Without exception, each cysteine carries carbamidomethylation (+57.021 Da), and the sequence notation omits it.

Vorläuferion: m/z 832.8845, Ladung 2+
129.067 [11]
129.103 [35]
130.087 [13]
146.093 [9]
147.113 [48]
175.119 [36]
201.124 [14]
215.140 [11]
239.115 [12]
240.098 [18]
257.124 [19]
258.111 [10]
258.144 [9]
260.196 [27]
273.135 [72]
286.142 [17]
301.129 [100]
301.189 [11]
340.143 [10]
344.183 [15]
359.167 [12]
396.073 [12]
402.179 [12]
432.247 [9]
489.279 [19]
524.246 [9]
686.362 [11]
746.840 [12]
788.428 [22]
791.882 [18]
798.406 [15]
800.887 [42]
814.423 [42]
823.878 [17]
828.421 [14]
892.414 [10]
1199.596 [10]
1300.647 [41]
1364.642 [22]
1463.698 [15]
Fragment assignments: y1 = 147.113, y7 = 892.414, y11 = 1364.642, b2 = 301.129, b3 = 402.179, y1-H2O = 129.103, y1-NH3 = 130.087, y7-CH4SO = 828.421, y10-CH4SO = 1199.596, y11-CH4SO = 1300.647, y12-CH4SO = 1463.698, a2 = 273.135, precursor-CH4SO^2+ = 800.887, precursor-H2O^2+ = 823.878
Best hit: HYTEEISEEM(ox)RPK (very likely, 90%)
Precursor mass error: +2.0 ppm
Share of listed intensity explained: 52%
Bonds covered: 4 of 12
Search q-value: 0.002
Measured neutral mass: 1663.754 Da
Stretches of unproven order: H1-Y2, E4-I6, S7-P12

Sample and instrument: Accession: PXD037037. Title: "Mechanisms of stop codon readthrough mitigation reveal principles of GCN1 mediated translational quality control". The study's record names Caenorhabditis elegans and Homo sapiens. Protease: trypsin. Instrument: Q Exactive HF (fragmentation by HCD).